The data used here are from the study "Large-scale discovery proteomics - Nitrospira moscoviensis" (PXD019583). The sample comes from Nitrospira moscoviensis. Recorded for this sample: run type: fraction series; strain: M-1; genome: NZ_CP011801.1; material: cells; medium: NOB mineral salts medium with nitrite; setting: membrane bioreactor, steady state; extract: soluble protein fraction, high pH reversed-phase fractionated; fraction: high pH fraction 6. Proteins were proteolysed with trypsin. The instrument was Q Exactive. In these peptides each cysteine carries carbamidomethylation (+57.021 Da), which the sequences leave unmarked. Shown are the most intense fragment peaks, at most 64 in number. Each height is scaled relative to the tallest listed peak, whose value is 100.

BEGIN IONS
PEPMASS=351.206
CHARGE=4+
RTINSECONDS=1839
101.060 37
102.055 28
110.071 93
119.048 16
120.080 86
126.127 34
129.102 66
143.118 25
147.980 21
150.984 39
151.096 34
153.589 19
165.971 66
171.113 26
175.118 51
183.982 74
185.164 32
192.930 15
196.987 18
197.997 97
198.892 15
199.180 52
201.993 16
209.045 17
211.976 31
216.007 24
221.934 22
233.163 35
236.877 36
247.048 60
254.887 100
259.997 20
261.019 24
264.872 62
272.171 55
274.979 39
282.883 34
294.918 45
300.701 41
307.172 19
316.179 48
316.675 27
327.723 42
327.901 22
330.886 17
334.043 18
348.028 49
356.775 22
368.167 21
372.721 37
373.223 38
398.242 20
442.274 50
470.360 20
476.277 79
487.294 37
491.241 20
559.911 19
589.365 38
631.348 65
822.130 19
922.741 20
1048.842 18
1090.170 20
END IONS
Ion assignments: y1 +R at 175.118; y2 +P at 272.171; y4 +SK at 487.294; y6 +GS at 631.348; y6 2+ at 316.179; y7 2+ +L at 372.721; y6-H2O 2+ at 307.172; b4-H2O at 398.242; E immonium at 102.055
Rank 1: KSISEILGSSKPR [90%]
Bonds covered: 5 of 12 | Source protein: Uncharacterized protein (NITMOv2_1254, A0A0K2GAQ2)